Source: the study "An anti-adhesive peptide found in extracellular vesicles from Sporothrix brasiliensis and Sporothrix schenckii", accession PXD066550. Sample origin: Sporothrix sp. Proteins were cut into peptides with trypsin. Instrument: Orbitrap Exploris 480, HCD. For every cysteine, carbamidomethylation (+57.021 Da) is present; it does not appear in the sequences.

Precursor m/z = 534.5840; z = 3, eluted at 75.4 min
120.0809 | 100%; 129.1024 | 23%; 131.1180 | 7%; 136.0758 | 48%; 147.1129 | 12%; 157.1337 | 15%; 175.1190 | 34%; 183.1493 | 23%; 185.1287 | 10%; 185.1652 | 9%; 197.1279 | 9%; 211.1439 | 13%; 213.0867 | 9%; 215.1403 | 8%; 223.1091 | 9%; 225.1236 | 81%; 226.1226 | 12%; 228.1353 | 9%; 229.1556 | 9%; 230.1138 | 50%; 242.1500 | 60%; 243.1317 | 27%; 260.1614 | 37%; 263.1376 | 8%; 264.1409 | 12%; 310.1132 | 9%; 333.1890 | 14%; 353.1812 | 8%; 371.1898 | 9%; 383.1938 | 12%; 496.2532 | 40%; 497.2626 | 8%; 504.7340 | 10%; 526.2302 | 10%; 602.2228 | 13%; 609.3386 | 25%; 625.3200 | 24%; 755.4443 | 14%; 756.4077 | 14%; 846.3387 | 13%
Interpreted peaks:
- 175.1190: y(1)
- 333.1890: y(3)
- 496.2532: y(4)
- 609.3386: y(5)
- 756.4077: y(6)
- 602.2228: b(5)
- 846.3387: b(7)
- 310.1132: internal HGD
- 120.0809: Imm-F
- 136.0758: Imm-Y
Ranking:
#1 YEHGDPFFLYTGR | secure, 99%
Molecular formula: C76H100N18O21
Theoretical neutral mass: 1600.7310 Da
Explained intensity: 36%
Bonds covered: 6 of 12
Observed mass: 1600.730 Da